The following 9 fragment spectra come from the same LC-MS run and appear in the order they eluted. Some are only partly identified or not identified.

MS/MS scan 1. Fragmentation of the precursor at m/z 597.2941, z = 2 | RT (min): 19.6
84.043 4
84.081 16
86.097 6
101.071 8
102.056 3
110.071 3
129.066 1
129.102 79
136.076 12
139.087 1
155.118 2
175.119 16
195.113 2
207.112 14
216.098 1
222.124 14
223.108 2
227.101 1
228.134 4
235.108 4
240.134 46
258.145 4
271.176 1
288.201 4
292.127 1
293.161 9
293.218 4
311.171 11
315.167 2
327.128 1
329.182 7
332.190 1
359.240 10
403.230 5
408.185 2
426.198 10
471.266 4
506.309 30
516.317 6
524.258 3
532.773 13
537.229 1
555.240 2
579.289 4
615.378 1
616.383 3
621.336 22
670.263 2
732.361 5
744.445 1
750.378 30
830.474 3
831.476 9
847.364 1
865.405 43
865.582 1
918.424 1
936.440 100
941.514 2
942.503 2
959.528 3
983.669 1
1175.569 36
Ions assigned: E-H2O immonium (84.043), K-NH3 immonium (84.081), L/I immonium (86.097), a1 (102.056), y1 (175.119), b2-H2O (240.134), b2 (258.145), y2-NH3 (271.176), y2 (288.201), y5++ (311.171), internal KAN[Deamidated] (315.167), b3 (329.182), y3 (359.240), b4-H2O (426.198), y4 (506.309), y9-NH3++ (524.258), y9++ (532.773), b5-H2O (555.240), y5 (621.336), b6-H2O (670.263), y6-H2O (732.361), y6 (750.378), y7 (865.405), y8-H2O (918.424), y8 (936.440)
Likeliest peptide: EKAN[Deamidated]EDFAIR (confidence 99%)
Theoretical neutral mass: 1192.5724 Da | Error: +1.0 ppm | Intensity explained: 61% | Backbone bonds with an ion: 9 of 9

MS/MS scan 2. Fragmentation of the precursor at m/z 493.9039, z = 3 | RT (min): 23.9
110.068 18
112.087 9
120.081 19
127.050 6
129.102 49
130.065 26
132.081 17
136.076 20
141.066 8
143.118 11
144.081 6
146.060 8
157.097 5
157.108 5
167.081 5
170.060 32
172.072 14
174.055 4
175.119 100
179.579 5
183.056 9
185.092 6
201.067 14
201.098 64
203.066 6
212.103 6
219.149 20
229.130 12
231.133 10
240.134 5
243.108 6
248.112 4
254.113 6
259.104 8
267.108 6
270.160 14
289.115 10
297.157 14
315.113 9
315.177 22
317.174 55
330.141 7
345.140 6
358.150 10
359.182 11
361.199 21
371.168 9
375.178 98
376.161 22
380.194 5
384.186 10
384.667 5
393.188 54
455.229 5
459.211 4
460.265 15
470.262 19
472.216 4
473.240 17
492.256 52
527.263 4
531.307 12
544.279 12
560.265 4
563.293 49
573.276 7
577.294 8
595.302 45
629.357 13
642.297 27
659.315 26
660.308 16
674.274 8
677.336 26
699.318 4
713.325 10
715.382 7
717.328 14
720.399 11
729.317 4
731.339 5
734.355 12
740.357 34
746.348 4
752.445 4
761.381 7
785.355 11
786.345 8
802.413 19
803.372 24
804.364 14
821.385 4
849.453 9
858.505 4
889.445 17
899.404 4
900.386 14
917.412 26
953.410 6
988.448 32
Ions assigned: -
Likeliest peptide: no reliable match

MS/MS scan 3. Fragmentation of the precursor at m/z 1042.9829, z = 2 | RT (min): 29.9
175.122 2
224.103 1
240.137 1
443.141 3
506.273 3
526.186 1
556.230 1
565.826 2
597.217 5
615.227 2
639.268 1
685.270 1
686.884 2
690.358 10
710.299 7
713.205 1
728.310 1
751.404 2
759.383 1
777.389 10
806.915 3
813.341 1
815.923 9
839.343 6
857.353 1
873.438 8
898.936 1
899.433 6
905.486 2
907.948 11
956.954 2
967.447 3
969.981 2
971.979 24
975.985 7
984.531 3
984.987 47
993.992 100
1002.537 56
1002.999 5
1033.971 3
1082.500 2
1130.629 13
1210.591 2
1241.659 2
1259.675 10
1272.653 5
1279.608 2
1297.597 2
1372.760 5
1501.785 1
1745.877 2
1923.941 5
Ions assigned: y1 (175.122), y4 (506.273), y10++ (565.826), b6-H3PO4 (615.227), y12++ (686.884), y6 (690.358), b6 (713.205), b7-H3PO4 (728.310), y13++ (751.404), y7-H2O (759.383), y7 (777.389), y14-H2O++ (806.915), y14++ (815.923), b8-H3PO4 (857.353), y15++ (873.438), y8 (905.486), y16-H3PO4++ (907.948), y9-H2O (984.531), parent-H3PO4++ (993.992), y9 (1002.537), parent-H2O++ (1033.971), b10-H3PO4 (1082.500), y10 (1130.629), b11-H3PO4 (1210.591), y11-H2O (1241.659), y11 (1259.675), y12 (1372.760), y15 (1745.877)
Likeliest peptide: ATS[Phospho]DEEIEKPKSPSPFSR (confidence 98%)
Theoretical neutral mass: 2083.9463 Da | Error: +2.4 ppm | Intensity explained: 66% | Backbone bonds with an ion: 12 of 17

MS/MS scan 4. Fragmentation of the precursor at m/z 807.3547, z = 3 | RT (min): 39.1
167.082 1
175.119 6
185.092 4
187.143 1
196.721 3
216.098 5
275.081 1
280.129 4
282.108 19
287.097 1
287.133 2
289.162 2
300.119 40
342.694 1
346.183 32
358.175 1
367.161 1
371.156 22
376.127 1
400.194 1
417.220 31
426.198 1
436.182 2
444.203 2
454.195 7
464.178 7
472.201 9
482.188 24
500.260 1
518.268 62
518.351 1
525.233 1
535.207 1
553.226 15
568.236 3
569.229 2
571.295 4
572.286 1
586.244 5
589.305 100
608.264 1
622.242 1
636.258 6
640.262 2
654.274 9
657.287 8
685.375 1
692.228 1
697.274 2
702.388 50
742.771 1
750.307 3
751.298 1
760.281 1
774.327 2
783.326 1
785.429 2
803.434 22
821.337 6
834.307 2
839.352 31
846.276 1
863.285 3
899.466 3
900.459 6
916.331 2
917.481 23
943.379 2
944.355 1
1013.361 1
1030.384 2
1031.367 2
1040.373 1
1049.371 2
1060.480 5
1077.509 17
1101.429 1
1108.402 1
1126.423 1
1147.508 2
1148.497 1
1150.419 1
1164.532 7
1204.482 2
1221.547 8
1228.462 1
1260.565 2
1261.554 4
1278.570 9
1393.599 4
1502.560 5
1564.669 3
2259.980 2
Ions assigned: internal PS-H2O (167.082), y1 (175.119), internal PS (185.092), internal TN (216.098), internal C[Carbamidomethyl]N (275.081), b3-NH3 (280.129), internal PSN[Deamidated]-H2O (282.108), internal GND (287.097), internal ATN (287.133), y2 (289.162), internal PSN[Deamidated] (300.119), y7-H2O++ (342.694), y3 (346.183), b4-NH3 (367.161), internal APSN[Deamidated] (371.156), internal C[Carbamidomethyl]NT (376.127), y4-NH3 (400.194), y4 (417.220), internal PSN[Deamidated]AT (472.201), b5-NH3 (482.188), y5-H2O (500.260), y5 (518.268), b6-NH3 (553.226), y6-H2O (571.295), internal PSN[Deamidated]ATN (586.244), y6 (589.305), b7-NH3 (654.274), y7 (702.388), y16-NH3++ (774.327), y8-H2O (785.429), y8 (803.434), b9-NH3 (839.352), y9-H2O (899.466), y9-NH3 (900.459), y9 (917.481), y10-NH3 (1060.480), y10 (1077.509), y11-NH3 (1147.508), y11 (1164.532), y12 (1221.547), y13-H2O (1260.565), y13-NH3 (1261.554), y13 (1278.570), y14 (1393.599), y16 (1564.669)
Likeliest peptide: QAPSN[Deamidated]ATNAGNDGGSC[Carbamidomethyl]NTLATAGNR (confidence 75%); Q[Deamidated]APSNATNAGNDGGSC[Carbamidomethyl]NTLATAGNR (confidence 15%)

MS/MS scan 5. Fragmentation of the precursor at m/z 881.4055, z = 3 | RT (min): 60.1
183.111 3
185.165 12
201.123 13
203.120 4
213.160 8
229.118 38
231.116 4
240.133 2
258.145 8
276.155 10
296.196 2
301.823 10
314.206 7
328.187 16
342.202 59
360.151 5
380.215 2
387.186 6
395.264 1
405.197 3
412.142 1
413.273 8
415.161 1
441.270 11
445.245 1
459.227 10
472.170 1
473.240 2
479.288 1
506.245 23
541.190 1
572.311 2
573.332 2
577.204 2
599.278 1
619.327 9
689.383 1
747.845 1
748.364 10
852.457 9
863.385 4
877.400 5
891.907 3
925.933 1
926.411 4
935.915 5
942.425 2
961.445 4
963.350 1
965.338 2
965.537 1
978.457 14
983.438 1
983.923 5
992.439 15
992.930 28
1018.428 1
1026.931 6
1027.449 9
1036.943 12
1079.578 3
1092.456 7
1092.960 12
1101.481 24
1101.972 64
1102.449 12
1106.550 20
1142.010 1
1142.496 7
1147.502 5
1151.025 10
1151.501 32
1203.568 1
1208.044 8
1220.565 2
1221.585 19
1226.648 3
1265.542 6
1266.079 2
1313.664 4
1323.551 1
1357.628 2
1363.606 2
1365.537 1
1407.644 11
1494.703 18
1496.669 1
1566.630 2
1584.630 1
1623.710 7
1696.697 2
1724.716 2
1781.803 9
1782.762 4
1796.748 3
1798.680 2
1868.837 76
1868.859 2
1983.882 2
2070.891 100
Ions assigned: internal IV-CO (185.165), a2 (201.123), internal VM-CO (203.120), internal IV (213.160), b2 (229.118), internal VM (231.116), y2-H2O (258.145), y2 (276.155), a3 (314.206), internal DIV (328.187), b3 (342.202), y3-H2O (387.186), y3 (405.197), a4 (413.273), b4 (441.270), internal DIVM (459.227), y4 (506.245), b5 (572.311), y5 (619.327), y12++ (747.845), y6 (748.364), y7 (877.400), y16-H2O++ (925.933), y16-NH3++ (926.411), y8-NH3 (961.445), y8 (978.457), y17-H2O++ (983.438), y17-NH3++ (983.923), y17++ (992.439), y18-H2O++ (1026.931), y18-NH3++ (1027.449), y19-H2O++ (1092.456), y19-NH3++ (1092.960), y19++ (1101.481), y9 (1106.550), y20-H2O++ (1142.010), y20-NH3++ (1142.496), y20++ (1151.025), y10-H2O (1203.568), y10 (1221.585), y11 (1407.644), y12 (1494.703), y13 (1623.710), y15 (1781.803), y16 (1868.837), y17 (1983.882), y18 (2070.891)
Likeliest peptide: IDIVMSN[Deamidated]SGTESWDKTEEITEEK (confidence 90%)
Theoretical neutral mass: 2641.1953 Da | Error: -0.2 ppm | Intensity explained: 70% | Backbone bonds with an ion: 19 of 22

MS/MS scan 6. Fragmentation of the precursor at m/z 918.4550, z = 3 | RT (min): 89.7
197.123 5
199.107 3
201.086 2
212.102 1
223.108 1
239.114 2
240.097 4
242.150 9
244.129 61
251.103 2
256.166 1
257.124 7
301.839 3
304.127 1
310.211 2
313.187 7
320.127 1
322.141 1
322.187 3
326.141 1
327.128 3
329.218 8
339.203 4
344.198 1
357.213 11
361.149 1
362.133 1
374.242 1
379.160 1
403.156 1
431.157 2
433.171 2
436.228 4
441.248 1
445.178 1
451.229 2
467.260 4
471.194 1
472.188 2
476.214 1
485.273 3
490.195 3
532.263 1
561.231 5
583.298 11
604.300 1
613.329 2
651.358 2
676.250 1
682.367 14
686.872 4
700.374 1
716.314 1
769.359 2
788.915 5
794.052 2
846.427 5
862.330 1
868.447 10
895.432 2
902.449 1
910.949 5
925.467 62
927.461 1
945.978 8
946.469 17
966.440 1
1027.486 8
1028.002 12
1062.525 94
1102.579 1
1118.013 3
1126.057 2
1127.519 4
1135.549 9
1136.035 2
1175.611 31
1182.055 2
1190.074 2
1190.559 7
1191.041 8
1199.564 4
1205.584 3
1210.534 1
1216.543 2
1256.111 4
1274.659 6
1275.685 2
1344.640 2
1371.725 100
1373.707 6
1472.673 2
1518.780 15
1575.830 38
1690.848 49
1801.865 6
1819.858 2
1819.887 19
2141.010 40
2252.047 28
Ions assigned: internal AE (201.086), internal SY-CO (223.108), internal LQ (242.150), b3 (244.129), internal SY (251.103), internal AAL (256.166), internal QQ (257.124), internal SYA-H2O (304.127), internal PVI (310.211), internal ALQ (313.187), internal SYA (322.141), y2 (322.187), a4 (329.218), b4-H2O (339.203), internal FPV (344.198), b4 (357.213), internal QSY-H2O (361.149), internal QSY (379.160), y3 (436.228), internal ALQQ (441.248), b5-H2O (467.260), b5 (485.273), y4 (583.298), b6 (613.329), y5 (682.367), y6 (868.447), y7 (925.467), y16++ (945.978), y17++ (1027.486), y8 (1062.525), y9 (1175.611), y20-H2O++ (1190.074), y20-NH3++ (1190.559), y11 (1371.725), y13 (1575.830), y14 (1690.848), y15-H2O (1801.865), y15 (1819.887), y18 (2141.010), y19-NH3 (2252.047)
Likeliest peptide: TAALQQSYAEN[Deamidated]GFPVIHGWVFNFR (confidence 95%)
Theoretical neutral mass: 2752.3398 Da | Error: +1.2 ppm | Intensity explained: 78% | Backbone bonds with an ion: 18 of 23

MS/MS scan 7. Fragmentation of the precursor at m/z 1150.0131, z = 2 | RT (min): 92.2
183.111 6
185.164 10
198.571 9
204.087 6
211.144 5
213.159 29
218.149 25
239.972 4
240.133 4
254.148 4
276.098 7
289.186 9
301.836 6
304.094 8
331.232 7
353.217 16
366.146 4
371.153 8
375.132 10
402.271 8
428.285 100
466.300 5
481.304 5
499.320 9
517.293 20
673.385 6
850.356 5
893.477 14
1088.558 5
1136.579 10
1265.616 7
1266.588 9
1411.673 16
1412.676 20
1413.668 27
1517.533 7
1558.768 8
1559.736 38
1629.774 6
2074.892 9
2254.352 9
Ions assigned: y2 (218.149), a3 (276.098), y3 (289.186), b3 (304.094), internal AM[Oxidation]F (366.146), b4 (375.132), y4 (402.271), y5 (517.293), y7 (673.385), y9 (893.477), y13 (1411.673), y13 isotope (1412.676), y13 2nd isotope (1413.668), y14 (1558.768), y15 (1629.774)
Likeliest peptide: DMGAM[Oxidation]FAFFENQGYGVDIAAK via the M+1 peak (confidence 95%)
Theoretical neutral mass: 2297.0133 Da | Intensity explained: 36% | Backbone bonds with an ion: 11 of 20

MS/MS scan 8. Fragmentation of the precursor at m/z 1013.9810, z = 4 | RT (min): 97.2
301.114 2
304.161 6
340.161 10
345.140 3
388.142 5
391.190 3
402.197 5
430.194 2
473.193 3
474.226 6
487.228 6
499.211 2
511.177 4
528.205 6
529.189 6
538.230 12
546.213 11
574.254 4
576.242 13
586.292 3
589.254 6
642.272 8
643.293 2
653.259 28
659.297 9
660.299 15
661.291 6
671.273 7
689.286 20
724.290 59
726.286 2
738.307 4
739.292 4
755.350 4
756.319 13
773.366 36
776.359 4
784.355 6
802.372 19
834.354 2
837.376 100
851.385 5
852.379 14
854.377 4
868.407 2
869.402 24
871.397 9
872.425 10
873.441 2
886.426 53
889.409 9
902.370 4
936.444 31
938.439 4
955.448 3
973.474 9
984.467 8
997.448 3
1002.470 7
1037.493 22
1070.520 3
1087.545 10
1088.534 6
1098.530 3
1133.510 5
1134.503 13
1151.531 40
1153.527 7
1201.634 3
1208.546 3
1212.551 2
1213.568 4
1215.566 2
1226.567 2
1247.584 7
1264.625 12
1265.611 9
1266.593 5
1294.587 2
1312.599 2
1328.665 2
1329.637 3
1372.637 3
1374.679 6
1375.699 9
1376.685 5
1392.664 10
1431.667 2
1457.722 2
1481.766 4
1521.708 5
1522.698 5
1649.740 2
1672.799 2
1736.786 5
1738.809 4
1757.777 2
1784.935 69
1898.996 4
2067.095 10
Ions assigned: b3 (301.114), internal PNQ (340.161), internal SQE (345.140), b4 (388.142), y3 (391.190), y4-CH4SO (474.226), internal PNQF (487.228), b6-H2O (528.205), b6-NH3 (529.189), y4 (538.230), b6 (546.213), y5-CH4SO (589.254), b7-NH3 (642.272), y5 (653.259), b7 (659.297), internal PNQFSD (689.286), y6 (724.290), b8-NH3 (756.319), y7 (837.376), b9-H2O (868.407), b9-NH3 (869.402), b9 (886.426), y8 (936.444), y9 (1037.493), y10-H2O (1133.510), y10-NH3 (1134.503), y10 (1151.531), b12-NH3 (1208.546), y11-NH3 (1247.584), y11 (1264.625), b13 (1372.637), y12-H2O (1374.679), y12 (1392.664), y13-CH4SO (1457.722), y13 (1521.708), y15-CH4SO (1672.799), y15 (1736.786), b17-NH3 (1757.777)
Likeliest peptide: NADSSALNLPNQFSDLSLN[Deamidated]GSGISQEQLNTVIADM[Oxidation]ESR (confidence 65%); NADSSALNLPN[Deamidated]QFSDLSLNGSGISQEQLNTVIADM[Oxidation]ESR (confidence 15%)

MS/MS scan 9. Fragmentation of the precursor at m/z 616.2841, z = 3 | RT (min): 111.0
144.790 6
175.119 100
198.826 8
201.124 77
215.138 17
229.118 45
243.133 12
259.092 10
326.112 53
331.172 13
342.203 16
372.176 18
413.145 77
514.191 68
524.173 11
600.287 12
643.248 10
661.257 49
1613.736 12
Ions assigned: y1 (175.119), a2 (201.124), internal LE-CO (215.138), b2 (229.118), internal LE (243.133), internal EE (259.092), y2 (326.112), b3 (342.203), internal LEE (372.176), y3 (413.145), y4 (514.191), b5 (600.287), y5-H2O (643.248), y5 (661.257)
Likeliest peptide: DLLEEIEGSSLFTSC[Trioxidation]R (confidence 90%)
Theoretical neutral mass: 1845.8302 Da | Error: +0.1 ppm | Intensity explained: 92% | Backbone bonds with an ion: 8 of 15

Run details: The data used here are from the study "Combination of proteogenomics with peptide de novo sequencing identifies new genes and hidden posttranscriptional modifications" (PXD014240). Taxon: Sordaria macrospora. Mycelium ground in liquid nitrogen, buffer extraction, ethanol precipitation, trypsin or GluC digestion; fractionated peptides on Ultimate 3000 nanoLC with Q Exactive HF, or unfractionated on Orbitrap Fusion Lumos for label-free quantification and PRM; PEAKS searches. Conditions of this sample: strain: R19027 (wild type); genotype: wild type; genome: PRJNA391581; material: mycelium; time: 7 days; medium: BMM liquid medium; method: trypsin digestion, pH 8. enzyme=trypsin.